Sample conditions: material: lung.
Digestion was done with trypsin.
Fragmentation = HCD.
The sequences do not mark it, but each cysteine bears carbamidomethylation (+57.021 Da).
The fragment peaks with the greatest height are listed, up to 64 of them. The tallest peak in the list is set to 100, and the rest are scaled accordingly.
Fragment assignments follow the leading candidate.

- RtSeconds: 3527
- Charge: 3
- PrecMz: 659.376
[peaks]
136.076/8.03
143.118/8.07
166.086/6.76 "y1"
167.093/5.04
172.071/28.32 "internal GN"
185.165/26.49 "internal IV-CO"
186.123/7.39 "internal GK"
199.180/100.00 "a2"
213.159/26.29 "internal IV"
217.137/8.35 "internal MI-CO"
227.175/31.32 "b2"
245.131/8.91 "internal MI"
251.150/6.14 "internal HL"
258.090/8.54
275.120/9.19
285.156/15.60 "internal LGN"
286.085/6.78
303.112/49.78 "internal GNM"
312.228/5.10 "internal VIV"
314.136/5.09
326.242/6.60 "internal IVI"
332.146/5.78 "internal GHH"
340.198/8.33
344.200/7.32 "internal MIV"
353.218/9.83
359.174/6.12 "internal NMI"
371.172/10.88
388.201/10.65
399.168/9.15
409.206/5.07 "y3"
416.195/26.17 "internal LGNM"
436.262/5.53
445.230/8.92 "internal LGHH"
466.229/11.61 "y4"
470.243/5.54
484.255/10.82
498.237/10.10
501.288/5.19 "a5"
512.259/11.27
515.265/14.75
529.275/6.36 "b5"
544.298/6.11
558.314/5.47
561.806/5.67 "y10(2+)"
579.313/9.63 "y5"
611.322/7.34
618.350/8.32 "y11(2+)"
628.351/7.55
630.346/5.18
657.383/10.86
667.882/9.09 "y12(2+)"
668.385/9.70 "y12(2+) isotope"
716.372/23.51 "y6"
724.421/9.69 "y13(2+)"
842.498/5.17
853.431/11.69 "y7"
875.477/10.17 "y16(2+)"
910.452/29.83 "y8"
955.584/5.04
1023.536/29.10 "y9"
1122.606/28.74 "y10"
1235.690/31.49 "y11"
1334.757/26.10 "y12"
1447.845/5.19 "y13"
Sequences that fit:
  LLGNMIVIVLGHHLGKDF, 0.99
Molecular formula: C92H150N24O22S; Calculated monoisotopic mass: 1975.1077 Da; Neutral mass: 1975.106 Da; Cleavage: one end was not made by the enzyme; Residues the ladder does not order: G3-M5, K16-D17